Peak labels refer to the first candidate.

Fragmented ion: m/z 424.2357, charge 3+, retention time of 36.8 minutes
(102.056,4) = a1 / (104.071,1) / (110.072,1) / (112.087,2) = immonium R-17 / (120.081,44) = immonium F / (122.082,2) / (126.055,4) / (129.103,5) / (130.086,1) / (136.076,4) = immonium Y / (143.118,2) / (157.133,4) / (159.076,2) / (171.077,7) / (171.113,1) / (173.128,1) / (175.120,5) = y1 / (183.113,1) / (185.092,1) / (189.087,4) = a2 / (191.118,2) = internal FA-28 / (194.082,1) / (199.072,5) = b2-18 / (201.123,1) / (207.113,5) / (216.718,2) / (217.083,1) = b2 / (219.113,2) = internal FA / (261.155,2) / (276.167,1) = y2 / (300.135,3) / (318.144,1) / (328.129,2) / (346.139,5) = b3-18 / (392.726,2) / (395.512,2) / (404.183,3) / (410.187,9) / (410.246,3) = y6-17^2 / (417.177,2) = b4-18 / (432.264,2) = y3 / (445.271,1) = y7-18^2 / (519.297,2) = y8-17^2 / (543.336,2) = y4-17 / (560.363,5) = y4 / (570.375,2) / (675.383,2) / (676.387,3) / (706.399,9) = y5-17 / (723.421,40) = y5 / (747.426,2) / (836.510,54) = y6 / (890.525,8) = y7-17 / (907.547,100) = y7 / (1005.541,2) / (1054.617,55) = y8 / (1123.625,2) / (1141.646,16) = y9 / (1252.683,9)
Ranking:
1) ESFAIYKRTR, 0.99
Molecular formula: C57H91N17O16 | Monoisotopic mass: 1269.6830 Da | Intensity explained: 81% | Cleavages seen: 9 of 9 | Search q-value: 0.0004 | Species: Homo sapiens

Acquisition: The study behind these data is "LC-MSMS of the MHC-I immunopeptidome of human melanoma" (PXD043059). The sample comes from Homo sapiens. These peptides were analyzed without prior protease digestion. Measurements were performed with orbitrap as the instrument.